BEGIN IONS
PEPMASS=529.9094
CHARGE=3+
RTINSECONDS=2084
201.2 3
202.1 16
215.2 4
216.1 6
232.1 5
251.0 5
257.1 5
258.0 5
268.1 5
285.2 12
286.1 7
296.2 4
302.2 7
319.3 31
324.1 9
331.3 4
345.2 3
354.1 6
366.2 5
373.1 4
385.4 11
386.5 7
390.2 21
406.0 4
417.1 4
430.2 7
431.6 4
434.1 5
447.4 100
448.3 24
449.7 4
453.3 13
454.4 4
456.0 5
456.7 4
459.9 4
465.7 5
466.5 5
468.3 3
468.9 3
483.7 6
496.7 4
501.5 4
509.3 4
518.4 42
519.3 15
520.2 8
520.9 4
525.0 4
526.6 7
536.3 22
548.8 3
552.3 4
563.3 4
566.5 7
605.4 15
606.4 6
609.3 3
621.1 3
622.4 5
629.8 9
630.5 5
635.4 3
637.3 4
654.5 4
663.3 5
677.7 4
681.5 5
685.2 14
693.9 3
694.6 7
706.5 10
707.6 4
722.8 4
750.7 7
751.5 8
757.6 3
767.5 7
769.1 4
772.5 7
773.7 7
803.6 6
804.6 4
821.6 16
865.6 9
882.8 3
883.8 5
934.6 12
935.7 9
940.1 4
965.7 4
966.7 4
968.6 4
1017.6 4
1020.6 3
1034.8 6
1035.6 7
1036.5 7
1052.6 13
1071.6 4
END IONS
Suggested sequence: SNEWHLDTSAGASGR
Probability: 0.99
Formula: C65H98N22O25 | Calculated monoisotopic mass: 1586.7073 Da | Mass error: -0.6 ppm | Share of listed intensity explained: 45% | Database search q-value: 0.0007 | Specificity: one end was not made by the enzyme | Order not shown by the fragments: S1-N2, S13-R15
Fragment matches: 319.3 y3 +SGR; 390.2 y4 +A; 447.4 y5 +G; 518.4 y6 +A; 605.4 y7 +S; 706.5 y8 +T; 821.6 y9 +D; 934.6 y10 +L; 1071.6 y11 +H; 693.9 y13++ +EW; 202.1 b2 +SN; 331.3 b3 +E; 654.5 b5 +WH; 767.5 b6 +L; 637.3 b5-NH3; 1052.6 b9-H2O; 448.3 y5 13C; 519.3 y6 13C; 606.4 y7 13C; 935.7 y10 13C

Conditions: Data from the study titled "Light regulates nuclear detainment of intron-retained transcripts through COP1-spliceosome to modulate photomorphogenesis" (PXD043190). The sample was prepared from Arabidopsis thaliana. Conditions of this sample: genotype: DCS4 overexpression (Flag tag); treatment: immunoprecipitation bait DCS4 (Flag tag). enzyme=trypsin. How were the spectra acquired? On Orbitrap Fusion, using HCD. Low-resolution MS/MS; allow 0.5 m/z on fragment masses.